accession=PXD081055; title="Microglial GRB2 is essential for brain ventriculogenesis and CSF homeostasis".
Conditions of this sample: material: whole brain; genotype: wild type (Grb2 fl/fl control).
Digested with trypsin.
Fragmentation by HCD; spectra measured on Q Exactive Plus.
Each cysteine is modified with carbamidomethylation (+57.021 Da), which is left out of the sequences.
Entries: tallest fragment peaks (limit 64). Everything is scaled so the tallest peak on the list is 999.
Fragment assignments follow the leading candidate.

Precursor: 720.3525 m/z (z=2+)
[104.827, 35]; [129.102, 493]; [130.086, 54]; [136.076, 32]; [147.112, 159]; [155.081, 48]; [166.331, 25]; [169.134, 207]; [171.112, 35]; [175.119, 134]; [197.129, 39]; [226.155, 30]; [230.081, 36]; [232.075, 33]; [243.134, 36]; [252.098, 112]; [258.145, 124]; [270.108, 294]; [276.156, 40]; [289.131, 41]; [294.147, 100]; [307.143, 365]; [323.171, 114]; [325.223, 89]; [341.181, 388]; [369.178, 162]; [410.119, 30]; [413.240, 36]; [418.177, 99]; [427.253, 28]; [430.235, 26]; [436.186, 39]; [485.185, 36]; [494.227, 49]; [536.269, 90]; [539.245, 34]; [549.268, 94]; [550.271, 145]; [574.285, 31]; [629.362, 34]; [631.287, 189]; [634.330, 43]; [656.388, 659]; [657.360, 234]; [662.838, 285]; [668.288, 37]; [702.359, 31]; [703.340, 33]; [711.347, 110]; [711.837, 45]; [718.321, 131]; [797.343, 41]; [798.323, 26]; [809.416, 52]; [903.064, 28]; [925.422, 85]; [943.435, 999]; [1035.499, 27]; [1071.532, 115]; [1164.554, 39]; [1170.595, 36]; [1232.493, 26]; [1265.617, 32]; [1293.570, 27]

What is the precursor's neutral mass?
The calculation (m/z − 1.00728) × 2 returns 1438.690 Da.

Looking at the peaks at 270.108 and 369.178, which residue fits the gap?
Observed 99.070, residue mass 99.068, matched to valine (V).

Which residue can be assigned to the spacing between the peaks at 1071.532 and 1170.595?
The gap equals 99.063 and corresponds to valine (V), which has a residue mass of 99.068.

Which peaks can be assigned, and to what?
y1-H2O 129.102
y1-NH3 130.086
y1 147.112
internal GP 155.081
internal PV-CO 169.134
internal PV 197.129
internal KP 226.155
b3-H2O 252.098
y2-H2O 258.145
b3 270.108
y2 276.156
internal PVK 325.223
a4 341.181
b4 369.178
internal PEEE 485.185
y9 2+ 536.269
internal PQSPE 539.245
y5 631.287
y11 2+ 634.330
y12 2+ 662.838
internal PQSPEE 668.288
p-H2O 2+ 711.347
p-NH3 2+ 711.837
y6 718.321
b8 809.416
y8-H2O 925.422
y8 943.435
b10 1035.499
y9 1071.532
b11 1164.554
y10 1170.595

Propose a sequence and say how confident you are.
DGPVKPQSPEEEK - 99%

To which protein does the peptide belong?
Zinc transporter SLC39A7 (Slc39a7, Q31125), residues 305 to 317.

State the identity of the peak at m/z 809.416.
m/z 809.416 is labelled b8, which refers to the first 8 residues (DGPVKPQS), charge 1+.